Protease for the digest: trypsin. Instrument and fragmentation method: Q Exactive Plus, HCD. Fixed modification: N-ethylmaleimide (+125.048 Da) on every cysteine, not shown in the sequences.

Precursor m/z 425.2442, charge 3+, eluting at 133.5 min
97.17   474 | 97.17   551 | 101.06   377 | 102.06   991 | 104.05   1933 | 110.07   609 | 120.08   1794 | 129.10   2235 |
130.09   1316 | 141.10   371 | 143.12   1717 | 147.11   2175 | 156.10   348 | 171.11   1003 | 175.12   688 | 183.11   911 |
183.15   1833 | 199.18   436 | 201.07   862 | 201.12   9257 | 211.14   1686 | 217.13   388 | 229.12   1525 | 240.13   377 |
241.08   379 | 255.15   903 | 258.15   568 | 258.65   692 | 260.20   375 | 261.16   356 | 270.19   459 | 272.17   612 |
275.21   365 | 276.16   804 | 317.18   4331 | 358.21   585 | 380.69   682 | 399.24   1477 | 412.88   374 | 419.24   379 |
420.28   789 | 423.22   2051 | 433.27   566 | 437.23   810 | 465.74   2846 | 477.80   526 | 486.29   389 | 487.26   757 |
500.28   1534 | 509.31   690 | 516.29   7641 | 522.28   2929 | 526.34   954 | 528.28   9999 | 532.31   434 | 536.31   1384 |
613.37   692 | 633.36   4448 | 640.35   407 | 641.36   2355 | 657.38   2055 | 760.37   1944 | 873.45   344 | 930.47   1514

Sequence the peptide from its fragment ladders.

Precursor m/z 425.2442 at 3+ works out to 1272.711 Da neutral mass.

y ladder, read from the C-terminal end, beginning with water plus a proton (19.018):
y1 147.11: +128.09 = K
y2 276.16: +129.05 = E
y3 423.22: +147.06 = F
y4 536.31: +113.09 = L/I
y5 633.36: +97.05 = P
From the last y ion to the whole peptide (MH+): 640.36 = residues left unassigned

The b ions, taken from the N-terminus, build up from a proton (1.007):
b2 270.19: +269.18 = a mass that would fit L/I + R
b3 399.24: +129.05 = E
b4 528.28: +129.04 = E
b5 641.36: +113.08 = L/I

Putting the steps together: [269.18]EELPLFEK. This is not a full sequence. Read L as L or I.

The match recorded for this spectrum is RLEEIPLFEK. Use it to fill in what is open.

RL accounts for the 269.18 gap (calc. 269.185).
Calculated mass 1272.708 Da; observed 1272.711 Da.

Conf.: 99%
Ion assignments: imm. E (102.06), imm. F (120.08), y1-18 (129.10), y1-17 (130.09), y1 (147.11), y2-18 (258.15), b2 (270.19), y2 (276.16), y5^2+ (317.18), int PLF (358.21), b3 (399.24), parent-18^3+ (419.24), y3 (423.22), int PLFE (487.26), a4 (500.28), b4 (528.28), y4 (536.31), a5 (613.37), y5 (633.36), b5 (641.36)